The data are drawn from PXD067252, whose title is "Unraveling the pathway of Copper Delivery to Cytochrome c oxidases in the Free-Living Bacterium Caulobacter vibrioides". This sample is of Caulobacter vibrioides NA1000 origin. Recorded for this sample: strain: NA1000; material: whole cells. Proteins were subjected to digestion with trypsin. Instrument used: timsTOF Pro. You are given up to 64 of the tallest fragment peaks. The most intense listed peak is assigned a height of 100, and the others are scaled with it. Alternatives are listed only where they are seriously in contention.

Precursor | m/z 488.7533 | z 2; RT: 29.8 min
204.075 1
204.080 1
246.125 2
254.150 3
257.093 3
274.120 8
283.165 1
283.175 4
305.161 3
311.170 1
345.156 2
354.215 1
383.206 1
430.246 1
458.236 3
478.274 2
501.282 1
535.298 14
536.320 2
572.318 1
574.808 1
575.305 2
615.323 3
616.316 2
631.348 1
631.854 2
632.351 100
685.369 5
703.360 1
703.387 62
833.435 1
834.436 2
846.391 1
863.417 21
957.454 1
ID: IC[+57.0215]APGGVFR
Reliability: uncertain
Lower-ranked matches: LC[+57.0215]APGGVFR (uncertain)
The I/L forms fit the peaks equally well.
Measured neutral mass: 975.492 Da
Marked peaks under the best match:
204.075 1 ?
204.080 1 ?
246.125 2 a2
254.150 3 ?
257.093 3 ?
274.120 8 b2
283.165 1 ?
283.175 4 ?
305.161 3 y2-NH3
311.170 1 internal PGGV
345.156 2 b3
354.215 1 ?
383.206 1 ?
430.246 1 ?
458.236 3 internal PGGVF
478.274 2 y4
501.282 1 ?
535.298 14 y5
536.320 2 ?
572.318 1 ?
574.808 1 ?
575.305 2 ?
615.323 3 y6-NH3
616.316 2 ?
631.348 1 ?
631.854 2 ?
632.351 100 y6
685.369 5 ?
703.360 1 ?
703.387 62 y7
833.435 1 ?
834.436 2 ?
846.391 1 y8-NH3
863.417 21 y8
957.454 1 ?